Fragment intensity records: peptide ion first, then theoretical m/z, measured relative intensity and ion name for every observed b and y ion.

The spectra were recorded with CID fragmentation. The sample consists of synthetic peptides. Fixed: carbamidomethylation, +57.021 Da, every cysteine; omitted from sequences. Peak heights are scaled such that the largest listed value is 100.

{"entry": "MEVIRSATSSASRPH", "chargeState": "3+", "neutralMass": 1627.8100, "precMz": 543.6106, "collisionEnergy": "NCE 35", "peakList": [[253.130,3,"y2"],[261.090,16,"b2"],[284.154,3,"y5++"],[327.670,6,"y6++"],[360.159,7,"b3"],[371.186,11,"y7++"],[394.210,3,"b7++"],[409.231,4,"y3"],[421.709,7,"y8++"],[444.734,6,"b8++"],[457.228,7,"y9++"],[473.243,2,"b4"],[488.250,3,"b9++"],[496.263,32,"y4"],[500.744,2,"y10++"],[531.766,24,"b10++"],[567.300,22,"y5"],[578.794,10,"y11++"],[610.801,2,"b12++"],[629.344,3,"b5"],[635.337,19,"y12++"],[654.332,15,"y6"],[684.871,100,"y13++"],[688.851,19,"b13++"],[716.376,2,"b6"],[737.378,8,"b14++"],[741.364,14,"y7"],[749.392,41,"y14++"],[787.413,7,"b7"],[842.411,4,"y8"],[888.461,6,"b8"],[975.493,2,"b9"],[1062.525,1,"b10"]]}

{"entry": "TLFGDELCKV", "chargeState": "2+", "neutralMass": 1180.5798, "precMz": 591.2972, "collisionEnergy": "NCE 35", "peakList": [[215.139,33,"b2"],[246.181,8,"y2"],[362.207,7,"b3"],[406.212,7,"y3"],[419.229,1,"b4"],[484.231,57,"y8++"],[519.296,15,"y4"],[532.758,40,"b9++"],[534.256,10,"b5"],[540.773,13,"y9++"],[648.339,7,"y5"],[663.298,5,"b6"],[763.365,7,"y6"],[776.383,6,"b7"],[820.387,33,"y7"],[936.413,37,"b8"],[967.455,100,"y8"],[1064.508,6,"b9"]]}

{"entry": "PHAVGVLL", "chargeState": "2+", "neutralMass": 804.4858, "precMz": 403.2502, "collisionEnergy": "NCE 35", "peakList": [[132.102,20,"y1"],[235.119,5,"b2"],[245.186,74,"y2"],[281.161,2,"b6++"],[306.156,5,"b3"],[337.703,37,"b7++"],[462.246,2,"b5"],[500.344,6,"y5"],[561.314,100,"b6"],[674.398,88,"b7"]]}

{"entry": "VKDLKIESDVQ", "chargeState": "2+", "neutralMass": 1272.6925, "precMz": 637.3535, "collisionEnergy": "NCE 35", "peakList": [[228.171,6,"b2"],[246.145,11,"y2"],[292.692,11,"b5++"],[343.198,11,"b3"],[448.204,17,"y4"],[456.282,17,"b4"],[466.258,6,"y8++"],[514.785,28,"b9++"],[564.319,56,"b10++"],[577.246,17,"y5"],[584.377,61,"b5"],[587.819,83,"y10++"],[690.330,17,"y6"],[697.461,39,"b6"],[818.425,28,"y7"],[826.503,50,"b7"],[913.535,11,"b8"],[931.509,22,"y8"],[1028.562,39,"b9"],[1046.536,50,"y9"],[1127.631,100,"b10"]]}

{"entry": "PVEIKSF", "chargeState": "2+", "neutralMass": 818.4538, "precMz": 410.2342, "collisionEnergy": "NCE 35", "peakList": [[166.086,11,"y1"],[197.128,35,"b2"],[253.118,17,"y2"],[284.179,1,"b5++"],[326.171,16,"b3"],[327.695,7,"b6++"],[361.708,3,"y6++"],[381.213,9,"y3"],[439.255,12,"b4"],[494.297,18,"y4"],[567.350,15,"b5"],[623.340,100,"y5"],[654.382,5,"b6"],[722.408,19,"y6"]]}

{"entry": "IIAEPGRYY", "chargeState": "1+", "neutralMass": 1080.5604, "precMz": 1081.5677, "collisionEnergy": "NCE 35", "peakList": [[501.246,2,"y3"],[655.320,100,"y5"],[737.430,22,"b7"],[784.362,2,"y6"],[855.400,4,"y7"],[900.494,9,"b8"],[968.484,2,"y8"]]}

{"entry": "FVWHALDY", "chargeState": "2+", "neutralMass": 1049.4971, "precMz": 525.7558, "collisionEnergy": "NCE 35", "peakList": [[182.081,51,"y1"],[247.144,26,"b2"],[297.108,58,"y2"],[309.648,1,"y5++"],[377.705,2,"b6++"],[410.192,5,"y3"],[433.223,2,"b3"],[435.219,43,"b7++"],[452.222,3,"y7++"],[481.229,7,"y4"],[570.282,6,"b4"],[618.288,4,"y5"],[641.319,8,"b5"],[754.404,88,"b6"],[804.367,88,"y6"],[869.430,100,"b7"],[903.436,3,"y7"]]}

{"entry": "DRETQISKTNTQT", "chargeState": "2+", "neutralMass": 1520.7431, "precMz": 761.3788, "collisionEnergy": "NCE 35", "peakList": [[272.135,2,"b2"],[401.178,3,"b3"],[530.275,2,"b9++"],[564.262,4,"y5"],[587.297,5,"b10++"],[625.815,5,"y11++"],[630.284,18,"b5"],[637.820,2,"b11++"],[692.357,17,"y6"],[701.850,20,"b12++"],[703.865,78,"y12++"],[743.368,100,"b6"],[779.389,19,"y7"],[830.400,28,"b7"],[892.473,4,"y8"],[958.495,39,"b8"],[1020.532,3,"y9"],[1059.543,14,"b9"],[1121.580,2,"y10"],[1173.586,9,"b10"],[1250.622,2,"y11"],[1274.634,2,"b11"]]}